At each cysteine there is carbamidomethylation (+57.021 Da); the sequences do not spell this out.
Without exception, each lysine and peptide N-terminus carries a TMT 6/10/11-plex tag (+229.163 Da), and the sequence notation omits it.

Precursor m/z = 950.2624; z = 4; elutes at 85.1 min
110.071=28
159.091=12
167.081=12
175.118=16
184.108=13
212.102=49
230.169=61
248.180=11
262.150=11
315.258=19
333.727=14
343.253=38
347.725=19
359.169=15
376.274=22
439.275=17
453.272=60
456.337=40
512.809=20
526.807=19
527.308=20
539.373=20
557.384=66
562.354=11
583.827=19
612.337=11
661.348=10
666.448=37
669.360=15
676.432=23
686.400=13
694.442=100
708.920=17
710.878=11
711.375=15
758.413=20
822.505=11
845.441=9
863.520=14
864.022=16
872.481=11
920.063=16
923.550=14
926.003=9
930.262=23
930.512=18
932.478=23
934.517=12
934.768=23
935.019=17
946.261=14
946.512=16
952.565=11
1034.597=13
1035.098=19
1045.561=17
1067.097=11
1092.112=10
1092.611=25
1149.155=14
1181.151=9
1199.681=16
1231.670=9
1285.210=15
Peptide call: no reliable match
Neutral mass: 3797.020 Da

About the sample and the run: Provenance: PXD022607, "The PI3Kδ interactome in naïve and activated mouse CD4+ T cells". The sample was taken from Mus musculus. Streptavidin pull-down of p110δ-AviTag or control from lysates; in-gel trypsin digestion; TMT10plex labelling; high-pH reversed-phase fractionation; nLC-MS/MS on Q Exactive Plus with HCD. Conditions of this sample: material: CD4+ T cell blasts; extract: streptavidin affinity purification; mixed: p110δ-AviTag vs control pull-down, unstimulated vs TCR-stimulated. Proteins were subjected to digestion with trypsin. Peptides were fragmented with HCD and the spectra were recorded on Q Exactive Plus.